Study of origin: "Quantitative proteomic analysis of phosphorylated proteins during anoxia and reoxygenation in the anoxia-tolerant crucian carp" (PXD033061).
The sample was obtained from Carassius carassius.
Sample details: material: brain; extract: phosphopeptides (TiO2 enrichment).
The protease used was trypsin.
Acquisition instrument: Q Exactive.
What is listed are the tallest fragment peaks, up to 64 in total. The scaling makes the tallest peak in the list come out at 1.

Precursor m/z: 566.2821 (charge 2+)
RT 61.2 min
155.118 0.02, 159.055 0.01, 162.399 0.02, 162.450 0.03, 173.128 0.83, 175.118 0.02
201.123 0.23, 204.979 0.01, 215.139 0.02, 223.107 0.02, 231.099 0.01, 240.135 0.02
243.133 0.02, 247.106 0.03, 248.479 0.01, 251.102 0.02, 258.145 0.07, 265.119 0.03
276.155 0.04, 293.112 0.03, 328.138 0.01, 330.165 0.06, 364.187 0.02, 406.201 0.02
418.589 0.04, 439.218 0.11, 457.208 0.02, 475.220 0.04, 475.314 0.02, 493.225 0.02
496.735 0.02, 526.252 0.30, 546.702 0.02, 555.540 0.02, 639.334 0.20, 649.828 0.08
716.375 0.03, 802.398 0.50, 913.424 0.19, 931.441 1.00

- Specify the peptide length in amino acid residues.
  Peptide length = 9 residues.

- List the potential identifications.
  SLEYLSYEK
Chance of being right: 99%

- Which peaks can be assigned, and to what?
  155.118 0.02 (none), 159.055 0.01 (none), 162.399 0.02 (none), 162.450 0.03 (none), 173.128 0.83 (a2), 175.118 0.02 (none)
201.123 0.23 (b2), 204.979 0.01 (none), 215.139 0.02 (int LE-CO), 223.107 0.02 (int SY-CO), 231.099 0.01 (none), 240.135 0.02 (none)
243.133 0.02 (int LE), 247.106 0.03 (none), 248.479 0.01 (none), 251.102 0.02 (int SY), 258.145 0.07 (y2-H2O), 265.119 0.03 (int EY-CO)
276.155 0.04 (y2), 293.112 0.03 (int EY), 328.138 0.01 (none), 330.165 0.06 (b3), 364.187 0.02 (int YLS), 406.201 0.02 (none)
418.589 0.04 (none), 439.218 0.11 (y3), 457.208 0.02 (none), 475.220 0.04 (b4-H2O), 475.314 0.02 (none), 493.225 0.02 (b4)
496.735 0.02 (none), 526.252 0.30 (y4), 546.702 0.02 (none), 555.540 0.02 (none), 639.334 0.20 (y5), 649.828 0.08 (none)
716.375 0.03 (none), 802.398 0.50 (y6), 913.424 0.19 (y7-H2O), 931.441 1.00 (y7)